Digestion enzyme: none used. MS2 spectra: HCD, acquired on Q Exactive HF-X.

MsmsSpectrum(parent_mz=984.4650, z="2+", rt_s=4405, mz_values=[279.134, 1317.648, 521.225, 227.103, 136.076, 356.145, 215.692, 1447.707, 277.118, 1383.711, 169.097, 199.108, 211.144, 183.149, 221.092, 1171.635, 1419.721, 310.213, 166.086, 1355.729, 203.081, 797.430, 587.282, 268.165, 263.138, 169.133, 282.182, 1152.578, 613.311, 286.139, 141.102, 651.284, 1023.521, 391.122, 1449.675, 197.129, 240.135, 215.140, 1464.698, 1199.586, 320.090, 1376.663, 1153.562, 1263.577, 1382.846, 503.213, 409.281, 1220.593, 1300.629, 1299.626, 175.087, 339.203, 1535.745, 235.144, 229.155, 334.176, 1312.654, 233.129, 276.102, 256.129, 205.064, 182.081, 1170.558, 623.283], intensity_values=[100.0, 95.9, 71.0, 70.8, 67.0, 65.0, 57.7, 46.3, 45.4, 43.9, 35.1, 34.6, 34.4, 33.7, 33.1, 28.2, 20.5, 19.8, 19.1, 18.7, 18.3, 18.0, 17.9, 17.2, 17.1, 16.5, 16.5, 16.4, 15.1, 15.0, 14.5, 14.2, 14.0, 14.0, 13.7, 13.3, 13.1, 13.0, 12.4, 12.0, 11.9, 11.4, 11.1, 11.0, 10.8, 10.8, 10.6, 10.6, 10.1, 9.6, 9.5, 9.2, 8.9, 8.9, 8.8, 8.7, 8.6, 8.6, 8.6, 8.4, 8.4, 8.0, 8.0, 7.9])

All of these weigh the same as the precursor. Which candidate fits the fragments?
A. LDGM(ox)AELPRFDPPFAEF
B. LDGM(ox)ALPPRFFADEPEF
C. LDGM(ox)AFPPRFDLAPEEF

C, LDGM(ox)AFPPRFDLAPEEF.

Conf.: almost certain
Identified fragments: {"166.086": "y1", "276.102": "int(GM(ox)A)", "277.118": "y2-H2O", "282.182": "int(LAP)", "286.139": "b3", "320.090": "int(DGM(ox))", "356.145": "int(PEE)", "503.213": "y4-H2O", "521.225": "y4", "587.282": "b6-CH4SO", "613.311": "int(PPRFD)", "623.283": "b11-H2O^2", "651.284": "b6", "1199.586": "b11-CH4SO", "1220.593": "y10", "1263.577": "b11", "1299.626": "y11-H2O", "1300.629": "y11-NH3", "1317.648": "y11", "1376.663": "b12", "1383.711": "b13-CH4SO", "1447.707": "b13", "1464.698": "y12", "1535.745": "y13"}